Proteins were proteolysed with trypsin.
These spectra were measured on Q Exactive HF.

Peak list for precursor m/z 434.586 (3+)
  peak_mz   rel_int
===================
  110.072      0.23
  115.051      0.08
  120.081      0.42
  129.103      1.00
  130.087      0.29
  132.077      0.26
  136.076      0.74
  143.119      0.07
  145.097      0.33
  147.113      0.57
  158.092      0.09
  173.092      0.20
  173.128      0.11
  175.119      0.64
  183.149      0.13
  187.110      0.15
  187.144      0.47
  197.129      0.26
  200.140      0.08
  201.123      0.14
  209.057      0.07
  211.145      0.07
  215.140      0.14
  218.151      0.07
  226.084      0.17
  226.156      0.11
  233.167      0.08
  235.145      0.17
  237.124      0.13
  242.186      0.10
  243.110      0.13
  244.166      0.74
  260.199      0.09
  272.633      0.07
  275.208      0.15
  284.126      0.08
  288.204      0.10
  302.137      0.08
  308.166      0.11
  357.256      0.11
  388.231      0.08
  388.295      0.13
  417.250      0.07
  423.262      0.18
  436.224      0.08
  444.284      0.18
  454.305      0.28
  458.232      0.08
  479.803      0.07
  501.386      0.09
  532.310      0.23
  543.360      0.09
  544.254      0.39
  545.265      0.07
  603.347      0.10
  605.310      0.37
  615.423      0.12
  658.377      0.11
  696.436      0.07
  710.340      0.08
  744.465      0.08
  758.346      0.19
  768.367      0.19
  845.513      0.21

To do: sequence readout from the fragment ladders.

Charge 3+ and m/z 434.586 put the neutral mass of the precursor at 1300.736 Da.

y ladder, starting at 19.018 for water plus a proton, read from the C-terminus:
y1 147.113: +128.095 = K
y2 275.208: +128.095 = K
y3 388.295: +113.087 = L/I
y4 501.386: +113.091 = L/I
y5 615.423: +114.037 = N
y6 744.465: +129.042 = E
y7 845.513: +101.048 = T
Beyond the last y ion, up to the whole peptide (MH+): 456.23 = a stretch of undetermined residues

These steps get as far as [gap 456.23]TENLLKK, leaving the gaps open. L = Leu or Ile.

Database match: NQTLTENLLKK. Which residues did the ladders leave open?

NQTL weighs 456.233, for the gap of 456.23.
Calculated mass 1300.735 Da; observed 1300.736 Da.

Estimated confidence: 0.99
Fragment annotation: 129.103 -> y1-H2O+, 130.087 -> y1-NH3+, 147.113 -> y1+, 226.084 -> b2-NH3+, 243.110 -> b2+, 275.208 -> y2+, 388.295 -> y3+, 423.262 -> y7++, 479.803 -> y8++, 501.386 -> y4+, 615.423 -> y5+, 744.465 -> y6+, 845.513 -> y7+